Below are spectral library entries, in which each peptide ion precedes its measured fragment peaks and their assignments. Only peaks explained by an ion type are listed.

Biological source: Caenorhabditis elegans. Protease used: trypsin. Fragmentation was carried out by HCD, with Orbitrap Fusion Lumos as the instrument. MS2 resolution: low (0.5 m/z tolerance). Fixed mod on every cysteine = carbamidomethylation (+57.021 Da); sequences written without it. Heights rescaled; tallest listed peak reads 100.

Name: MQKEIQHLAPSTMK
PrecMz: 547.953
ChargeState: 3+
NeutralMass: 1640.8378
mz_values: [260.14, 379.30, 442.80, 448.46, 466.42, 505.10, 563.62, 628.19, 634.44, 635.44, 683.07, 758.37, 884.52]
intensity_values: [44, 14, 20, 33, 17, 38, 100, 33, 75, 27, 22, 19, 15]
ann: ["b2", "y3", "y8^2+", "b7^2+ or y4-H2O", "y4", "b8^2+", "y10^2+ or y5", "y11^2+", "y6", "y6 iso1", "b12^2+ or y12-H2O^2+", "b6", "y8"]
ID confidence: 0.99